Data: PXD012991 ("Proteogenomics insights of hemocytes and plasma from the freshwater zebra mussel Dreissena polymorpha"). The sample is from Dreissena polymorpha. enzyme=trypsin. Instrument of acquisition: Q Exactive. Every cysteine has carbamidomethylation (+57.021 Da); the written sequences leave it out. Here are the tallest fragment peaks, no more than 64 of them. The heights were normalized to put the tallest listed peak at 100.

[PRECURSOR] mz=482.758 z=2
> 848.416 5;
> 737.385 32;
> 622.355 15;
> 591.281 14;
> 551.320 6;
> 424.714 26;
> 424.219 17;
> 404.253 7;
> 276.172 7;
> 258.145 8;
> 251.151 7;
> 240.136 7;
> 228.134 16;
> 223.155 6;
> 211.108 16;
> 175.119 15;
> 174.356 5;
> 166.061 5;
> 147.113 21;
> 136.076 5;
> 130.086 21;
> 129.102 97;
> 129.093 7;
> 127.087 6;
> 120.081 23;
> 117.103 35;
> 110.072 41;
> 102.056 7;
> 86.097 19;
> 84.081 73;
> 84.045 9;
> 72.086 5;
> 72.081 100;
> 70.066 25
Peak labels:
* 147.113 = y1 +K
* 404.253 = y3 +KE
* 551.320 = y4 +F
* 622.355 = y5 +A
* 737.385 = y6 +D
* 228.134 = b2 +VQ
* 129.102 = y1-H2O
* 130.086 = y1-NH3
* 258.145 = y2-H2O
* 848.416 = y7-NH3
* 424.219 = y7-H2O++
* 424.714 = y7-NH3++
* 211.108 = b2-NH3
* 276.172 = int. FK
* 72.081 = immonium V
* 84.045 = immonium E-H2O
* 84.081 = immonium K-NH3
* 102.056 = immonium E
* 120.081 = immonium F
Suggested sequence: VQDAFKEK
Match confidence: 0.99
Modified residues: none
Formula: C43H69N11O14
Calculated mass: 963.5025 Da
Share of listed intensity explained: 72%
Cleavages seen: 5 of 7
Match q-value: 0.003
Measured neutral mass: 963.501 Da